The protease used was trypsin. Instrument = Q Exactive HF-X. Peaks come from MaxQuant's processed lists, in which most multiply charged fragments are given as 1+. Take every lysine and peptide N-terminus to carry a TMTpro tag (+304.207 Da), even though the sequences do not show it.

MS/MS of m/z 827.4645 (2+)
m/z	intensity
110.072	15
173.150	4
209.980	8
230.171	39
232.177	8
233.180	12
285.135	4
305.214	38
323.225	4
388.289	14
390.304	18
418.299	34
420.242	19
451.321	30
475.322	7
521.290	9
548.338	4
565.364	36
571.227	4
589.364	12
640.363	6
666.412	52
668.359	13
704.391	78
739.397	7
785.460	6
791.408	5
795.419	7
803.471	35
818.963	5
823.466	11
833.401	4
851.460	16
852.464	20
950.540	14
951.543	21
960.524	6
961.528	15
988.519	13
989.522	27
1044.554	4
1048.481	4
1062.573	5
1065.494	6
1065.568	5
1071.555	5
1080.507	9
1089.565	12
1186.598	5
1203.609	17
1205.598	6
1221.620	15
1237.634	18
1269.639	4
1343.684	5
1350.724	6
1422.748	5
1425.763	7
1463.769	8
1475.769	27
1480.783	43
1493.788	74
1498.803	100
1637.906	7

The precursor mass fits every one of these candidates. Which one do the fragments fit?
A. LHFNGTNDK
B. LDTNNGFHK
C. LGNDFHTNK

C, namely LGNDFHTNK. b and y ion matches: 3 for A, 3 for B and 14 for C.

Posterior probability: 99%
Ions assigned: 110.072 = H immonium, 305.214 = whole tag, 390.304 = a1, 418.299 = b1, 451.321 = y1, 475.322 = b2, 548.338 = y2-NH3, 565.364 = y2, 589.364 = b3, 666.412 = y3, 704.391 = b4, 785.460 = y4-H2O, 803.471 = y4, 823.466 = a5, 851.460 = b5, 950.540 = y5, 960.524 = a6, 988.519 = b6, 1065.568 = y6, 1071.555 = b7-H2O, 1089.565 = b7, 1203.609 = b8